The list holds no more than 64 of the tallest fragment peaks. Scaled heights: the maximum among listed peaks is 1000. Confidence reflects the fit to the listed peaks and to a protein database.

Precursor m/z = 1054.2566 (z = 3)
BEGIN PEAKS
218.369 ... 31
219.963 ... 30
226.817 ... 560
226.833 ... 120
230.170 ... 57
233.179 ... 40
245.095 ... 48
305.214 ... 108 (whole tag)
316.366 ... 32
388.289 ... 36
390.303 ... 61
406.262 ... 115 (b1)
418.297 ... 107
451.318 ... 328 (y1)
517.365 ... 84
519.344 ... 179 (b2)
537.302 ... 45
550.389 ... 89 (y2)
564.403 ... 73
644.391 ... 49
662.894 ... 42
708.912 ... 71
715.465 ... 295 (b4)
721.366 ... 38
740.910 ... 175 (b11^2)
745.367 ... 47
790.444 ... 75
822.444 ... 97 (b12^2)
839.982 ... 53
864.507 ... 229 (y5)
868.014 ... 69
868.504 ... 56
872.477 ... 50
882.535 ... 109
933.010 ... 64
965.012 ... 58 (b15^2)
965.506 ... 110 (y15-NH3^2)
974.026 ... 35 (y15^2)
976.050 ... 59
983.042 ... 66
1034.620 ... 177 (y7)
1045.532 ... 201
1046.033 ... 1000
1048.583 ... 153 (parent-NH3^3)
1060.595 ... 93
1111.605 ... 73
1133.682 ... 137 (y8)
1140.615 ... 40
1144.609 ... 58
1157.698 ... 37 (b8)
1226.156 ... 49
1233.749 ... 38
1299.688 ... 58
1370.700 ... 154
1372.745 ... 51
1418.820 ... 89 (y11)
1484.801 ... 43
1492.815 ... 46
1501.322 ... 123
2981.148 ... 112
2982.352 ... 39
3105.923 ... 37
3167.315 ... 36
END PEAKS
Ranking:
1. [TMTpro]-TIPVPM[Oxidation]VVGHEYVGEVVGIGQEVK[TMTpro] [0.99]
Monoisotopic mass: 3159.7499 Da
Error: -0.6 ppm
Explained intensity: 35%
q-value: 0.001
Neutral mass: 3159.748 Da

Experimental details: Protease used: trypsin. Recorded on Orbitrap Fusion Lumos.